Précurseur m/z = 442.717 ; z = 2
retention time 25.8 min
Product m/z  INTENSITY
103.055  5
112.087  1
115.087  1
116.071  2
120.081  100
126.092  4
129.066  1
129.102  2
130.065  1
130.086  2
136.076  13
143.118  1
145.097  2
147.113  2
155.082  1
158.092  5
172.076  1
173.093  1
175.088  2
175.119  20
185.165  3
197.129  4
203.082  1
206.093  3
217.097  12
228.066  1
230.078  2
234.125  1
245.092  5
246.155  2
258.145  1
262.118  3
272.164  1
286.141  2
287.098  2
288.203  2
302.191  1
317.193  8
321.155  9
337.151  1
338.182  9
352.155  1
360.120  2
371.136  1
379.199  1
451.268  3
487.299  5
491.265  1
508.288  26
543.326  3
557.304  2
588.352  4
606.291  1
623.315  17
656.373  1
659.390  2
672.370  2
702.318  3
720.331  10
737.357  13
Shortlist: {"FNN(+0.98)GLYR": "99%"}
Formula: C40H57N11O12
Calculated mass: 883.4188 Da
Matched intensity: 72%
Bond coverage: 6 of 6
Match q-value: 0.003
Protein match: Photosystem II extrinsic protein U, chloroplastic (psbU, Q84XB6)
Precursor neutral mass: 883.419 Da
Stretches of unproven order: none
Ion assignments: 120.081 imm. F, 508.288 y4, 175.119 y1, 623.315 y5, 136.076 imm. Y, 737.357 y6, 720.331 y6-NH3, 338.182 y2, 321.155 y2-NH3, 158.092 y1-NH3, 245.092 b2-NH3, 451.268 y3, 262.118 b2, 287.098 NN(+0.98)G internal, 286.141 N(+0.98)GL internal, 230.078 NN(+0.98) internal, 360.120 b3-NH3, 606.291 y5-NH3, 234.125 a2, 112.087 imm. R-NH3, 491.265 y4-NH3

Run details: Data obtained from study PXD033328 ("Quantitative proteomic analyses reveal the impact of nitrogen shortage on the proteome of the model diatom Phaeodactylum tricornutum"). Biological source: Phaeodactylum tricornutum. Recorded for this sample: strain: Pt1 CCMP2561; material: cells; time: 7 days. Cleavage enzyme: trypsin. Acquisition details: instrument Q Exactive HF, fragmentation HCD.